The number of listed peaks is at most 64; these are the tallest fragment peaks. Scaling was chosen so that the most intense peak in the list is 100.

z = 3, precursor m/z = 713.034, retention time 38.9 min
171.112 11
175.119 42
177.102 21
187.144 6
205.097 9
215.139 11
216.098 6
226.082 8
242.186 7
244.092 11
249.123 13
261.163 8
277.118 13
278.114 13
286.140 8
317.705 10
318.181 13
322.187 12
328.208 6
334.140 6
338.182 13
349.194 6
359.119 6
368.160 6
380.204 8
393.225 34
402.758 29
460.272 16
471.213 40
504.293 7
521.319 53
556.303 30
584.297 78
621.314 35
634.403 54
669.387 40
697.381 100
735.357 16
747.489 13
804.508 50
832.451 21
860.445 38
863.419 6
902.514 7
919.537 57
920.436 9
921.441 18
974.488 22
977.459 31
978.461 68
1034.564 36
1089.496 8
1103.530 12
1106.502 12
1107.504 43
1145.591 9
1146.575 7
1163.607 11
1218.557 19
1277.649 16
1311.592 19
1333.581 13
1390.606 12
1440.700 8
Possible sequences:
1) RGPC(cam)IIYNEDN(deam)GIIKAFR (very strong, 99%)
Mods: carbamidomethylation on C4 and deamidation on N11; Elemental formula: C94H149N27O28S; Theoretical neutral mass: 2136.0786 Da; Backbone bonds with an ion: 14 of 17; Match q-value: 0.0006; Source protein: Large ribosomal subunit protein uL4 (RPL4, P36578); Taxon: Homo sapiens; Order not fixed by the main ion series: R1-C4
Interpreted peaks: int. GI = 171.112, y1 = 175.119, int. NE-CO = 216.098, int. NE-H2O = 226.082, int. IK = 242.186, int. NE = 244.092, y4++ = 261.163, int. YN = 278.114, int. N(deam)GI = 286.140, y5++ = 317.705, y2 = 322.187, b6++ = 349.194, int. NED = 359.119, y3 = 393.225, y7++ = 402.758, y8++ = 460.272, b4 = 471.213, y4-NH3 = 504.293, y4 = 521.319, a5 = 556.303, b5 = 584.297, y5 = 634.403, a6 = 669.387, b6 = 697.381, y6 = 747.489, y7 = 804.508, a7 = 832.451, b7 = 860.445, y8-NH3 = 902.514, y8 = 919.537, b8 = 974.488, y9 = 1034.564, b9 = 1103.530, y10-H2O = 1145.591, y10-NH3 = 1146.575, y10 = 1163.607, b10 = 1218.557, y11 = 1277.649, b11 = 1333.581, b12 = 1390.606, y12 = 1440.700

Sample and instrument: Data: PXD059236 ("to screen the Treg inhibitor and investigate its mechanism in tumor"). The sample was taken from Homo sapiens. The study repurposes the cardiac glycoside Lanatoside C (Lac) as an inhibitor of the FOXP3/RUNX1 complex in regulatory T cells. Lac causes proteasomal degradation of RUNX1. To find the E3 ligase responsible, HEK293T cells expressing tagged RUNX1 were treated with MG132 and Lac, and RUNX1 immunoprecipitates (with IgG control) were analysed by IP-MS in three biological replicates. Sample details: strain: HEK293T expressing RUNX1-Clu-Myc; genotype: overexpression of RUNX1-Clu-Myc; treatment: MG132 then Lanatoside C; dose: MG132 5 µM; time: MG132 1 h, then Lanatoside C 6 h. Digestion: trypsin. Note that the data were acquired on Orbitrap Fusion Lumos with HCD fragmentation.